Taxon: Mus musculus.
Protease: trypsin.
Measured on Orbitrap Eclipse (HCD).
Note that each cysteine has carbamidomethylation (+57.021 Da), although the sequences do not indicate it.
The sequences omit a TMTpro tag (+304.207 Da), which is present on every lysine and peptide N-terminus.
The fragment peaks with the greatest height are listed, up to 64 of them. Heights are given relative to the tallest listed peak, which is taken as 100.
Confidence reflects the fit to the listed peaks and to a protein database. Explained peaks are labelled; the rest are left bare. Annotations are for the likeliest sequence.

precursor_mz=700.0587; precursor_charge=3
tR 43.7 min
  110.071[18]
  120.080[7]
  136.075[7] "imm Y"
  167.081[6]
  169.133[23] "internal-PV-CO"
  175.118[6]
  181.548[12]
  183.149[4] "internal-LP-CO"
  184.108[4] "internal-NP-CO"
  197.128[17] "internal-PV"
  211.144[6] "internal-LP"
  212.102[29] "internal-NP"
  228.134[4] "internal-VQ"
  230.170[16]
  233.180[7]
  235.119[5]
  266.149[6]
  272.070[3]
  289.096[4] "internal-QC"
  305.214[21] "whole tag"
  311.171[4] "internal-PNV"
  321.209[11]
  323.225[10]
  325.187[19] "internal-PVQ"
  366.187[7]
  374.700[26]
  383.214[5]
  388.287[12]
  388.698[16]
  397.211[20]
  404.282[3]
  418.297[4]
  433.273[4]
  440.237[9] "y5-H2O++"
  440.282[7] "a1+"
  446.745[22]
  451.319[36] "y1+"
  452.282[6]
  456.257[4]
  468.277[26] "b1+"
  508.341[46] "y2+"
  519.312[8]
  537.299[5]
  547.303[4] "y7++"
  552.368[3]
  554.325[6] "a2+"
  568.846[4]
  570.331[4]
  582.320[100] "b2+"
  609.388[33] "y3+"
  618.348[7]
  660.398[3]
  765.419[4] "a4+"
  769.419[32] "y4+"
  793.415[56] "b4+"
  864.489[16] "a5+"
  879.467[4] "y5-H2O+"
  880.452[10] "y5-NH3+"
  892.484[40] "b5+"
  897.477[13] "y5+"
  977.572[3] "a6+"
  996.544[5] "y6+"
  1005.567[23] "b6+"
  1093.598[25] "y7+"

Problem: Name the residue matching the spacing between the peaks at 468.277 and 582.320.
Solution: Measured gap 114.043 versus residue mass 114.043: a match to asparagine (N).

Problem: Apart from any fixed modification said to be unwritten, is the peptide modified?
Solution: No.

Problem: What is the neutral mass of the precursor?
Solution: Evaluating 3 × (m/z − 1.00728) gives 2097.154 Da.

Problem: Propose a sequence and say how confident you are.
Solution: YNPNVLPVQCTGK - confident, 99%

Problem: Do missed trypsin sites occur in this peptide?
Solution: No, none.